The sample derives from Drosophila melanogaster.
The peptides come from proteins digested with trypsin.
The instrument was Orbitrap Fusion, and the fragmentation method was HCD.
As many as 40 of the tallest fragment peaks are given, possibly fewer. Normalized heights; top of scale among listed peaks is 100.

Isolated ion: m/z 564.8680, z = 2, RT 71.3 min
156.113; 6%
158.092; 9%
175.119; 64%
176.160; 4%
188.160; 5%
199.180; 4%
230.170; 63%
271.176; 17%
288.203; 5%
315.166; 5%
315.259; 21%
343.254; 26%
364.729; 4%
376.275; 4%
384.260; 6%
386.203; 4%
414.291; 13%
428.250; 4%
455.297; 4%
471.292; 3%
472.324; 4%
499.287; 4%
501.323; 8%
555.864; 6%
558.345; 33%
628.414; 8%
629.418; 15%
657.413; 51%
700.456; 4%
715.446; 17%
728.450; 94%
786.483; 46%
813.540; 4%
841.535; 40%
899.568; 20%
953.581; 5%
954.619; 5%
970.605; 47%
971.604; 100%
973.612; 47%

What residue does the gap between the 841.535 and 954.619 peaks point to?
The distance between the peaks is 113.084, which fits the residue mass of leucine or isoleucine (L/I), 113.084.

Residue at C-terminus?
R, arginine.

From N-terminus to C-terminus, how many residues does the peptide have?
The peptide has 9 residues.

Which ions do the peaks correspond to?
- 175.119: y1 +R
- 288.203: y2 +L
- 472.324: y4 +AL
- 628.414: y6 +GV
- 715.446: y7 +S
- 786.483: y8 +A
- 343.254: b1 +(tmt)-L
- 414.291: b2 +A
- 501.323: b3 +S
- 558.345: b4 +G
- 657.413: b5 +V
- 728.450: b6 +A
- 841.535: b7 +L
- 954.619: b8 +L
- 158.092: y1-NH3
- 271.176: y2-NH3
- 384.260: y3-NH3
- 455.297: y4-NH3
- 315.259: a1
- 629.418: a5
- 700.456: a6
- 813.540: a7
- 555.864: p-H2O(2+)
- 315.166: int(ASGV)
- 230.170: tag ion

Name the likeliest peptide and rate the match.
{"(tmt)-LASGVALLR": "near certain"}

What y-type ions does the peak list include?
y1, y2, y4, y6, y7 and y8.

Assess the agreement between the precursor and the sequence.
The m/z should be 564.8687 in theory, so the error is -1.3 ppm.